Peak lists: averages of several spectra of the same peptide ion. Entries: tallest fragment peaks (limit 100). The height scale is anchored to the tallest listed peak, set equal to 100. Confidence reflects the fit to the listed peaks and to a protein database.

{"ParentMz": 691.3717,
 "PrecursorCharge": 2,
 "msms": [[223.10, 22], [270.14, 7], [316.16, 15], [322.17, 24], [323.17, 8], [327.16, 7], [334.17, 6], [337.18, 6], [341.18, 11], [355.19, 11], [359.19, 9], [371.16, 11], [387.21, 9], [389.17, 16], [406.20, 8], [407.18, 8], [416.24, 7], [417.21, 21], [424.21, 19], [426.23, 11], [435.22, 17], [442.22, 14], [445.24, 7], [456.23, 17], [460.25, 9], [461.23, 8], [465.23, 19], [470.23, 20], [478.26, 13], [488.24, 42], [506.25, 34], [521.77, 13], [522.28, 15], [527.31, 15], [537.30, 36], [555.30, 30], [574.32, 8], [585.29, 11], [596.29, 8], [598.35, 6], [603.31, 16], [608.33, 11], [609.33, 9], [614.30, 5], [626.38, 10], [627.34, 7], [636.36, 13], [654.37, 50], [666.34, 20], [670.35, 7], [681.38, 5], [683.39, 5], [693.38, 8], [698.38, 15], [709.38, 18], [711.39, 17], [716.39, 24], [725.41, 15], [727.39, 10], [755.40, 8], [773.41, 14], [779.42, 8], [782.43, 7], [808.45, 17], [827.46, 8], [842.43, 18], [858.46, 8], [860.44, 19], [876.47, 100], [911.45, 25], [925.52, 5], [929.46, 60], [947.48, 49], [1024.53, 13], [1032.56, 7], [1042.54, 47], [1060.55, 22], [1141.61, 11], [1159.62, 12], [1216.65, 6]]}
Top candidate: FSVTAPIGSSIVGF
Confidence: 99%
Marked peaks:
- y2, 223.10
- TAP internal, 270.14
- b3-H2O, 316.16
- y3, 322.17
- y3 iso1, 323.17
- b3, 334.17
- PIGS internal, 355.19
- SVTA internal, 359.19
- b4-H2O, 417.21
- b4, 435.22
- PIGSS internal, 442.22
- a5, 478.26
- b5-H2O, 488.24
- b5, 506.25
- y5, 522.28
- PIGSSI internal, 555.30
- b6-H2O, 585.29
- b6, 603.31
- y7, 666.34
- b7-H2O, 698.38
- b7, 716.39
- b8-H2O, 755.40
- b8, 773.41
- y8, 779.42
- b9-H2O, 842.43
- y9-H2O, 858.46
- b9, 860.44
- y9, 876.47
- b10-H2O, 929.46
- b10, 947.48
- a11, 1032.56
- b11-H2O, 1042.54
- b11, 1060.55
- b12-H2O, 1141.61
- b12, 1159.62
- b13, 1216.65

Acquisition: Organism of origin: Zea mays. Fragmentation by CID.